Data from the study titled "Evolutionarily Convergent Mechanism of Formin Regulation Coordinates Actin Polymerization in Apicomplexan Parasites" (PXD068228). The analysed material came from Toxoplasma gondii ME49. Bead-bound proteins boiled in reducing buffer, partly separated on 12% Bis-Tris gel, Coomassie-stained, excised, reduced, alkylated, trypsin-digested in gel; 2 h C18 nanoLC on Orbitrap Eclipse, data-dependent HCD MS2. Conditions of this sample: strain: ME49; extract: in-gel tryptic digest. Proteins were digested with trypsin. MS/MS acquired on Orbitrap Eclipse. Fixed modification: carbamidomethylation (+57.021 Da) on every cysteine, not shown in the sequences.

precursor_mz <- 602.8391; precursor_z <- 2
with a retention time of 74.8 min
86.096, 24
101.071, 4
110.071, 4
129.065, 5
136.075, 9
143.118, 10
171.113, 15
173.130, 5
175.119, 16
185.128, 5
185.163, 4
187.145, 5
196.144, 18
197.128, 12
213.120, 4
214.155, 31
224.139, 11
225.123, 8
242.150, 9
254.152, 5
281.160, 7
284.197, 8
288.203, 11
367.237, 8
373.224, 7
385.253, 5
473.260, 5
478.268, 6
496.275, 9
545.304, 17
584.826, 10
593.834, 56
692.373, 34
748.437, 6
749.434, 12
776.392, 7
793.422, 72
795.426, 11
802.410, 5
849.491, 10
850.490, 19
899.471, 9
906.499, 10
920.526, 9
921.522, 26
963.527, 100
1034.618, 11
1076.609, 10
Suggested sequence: QLGLTFQELR, 0.99
Elemental formula: C54H89N15O16; Theoretical neutral mass: 1203.6612 Da; Precursor error: +2.1 ppm; Matched intensity: 68%; Backbone bonds with an ion: 8 of 9; Protein match: PH domain-containing protein (TGME49_202120, S8GEJ5); Location: 474-483; Protein's organism: Toxoplasma gondii
Explained peaks: {"immonium L/I": 86.096, "a1": 101.071, "internal-LG-CO": 143.118, "internal-LG": 171.113, "y1": 175.119, "a2": 214.155, "b2-H2O": 224.139, "b2-NH3": 225.123, "b2": 242.150, "b3-H2O": 281.160, "internal-LGL": 284.197, "y2": 288.203, "y8-H2O²⁺": 473.260, "b5-NH3": 496.275, "y4": 545.304, "parent-H2O²⁺": 593.834, "y5": 692.373, "y6-NH3": 776.392, "y6": 793.422, "y7": 906.499, "y8": 963.527, "y9": 1076.609}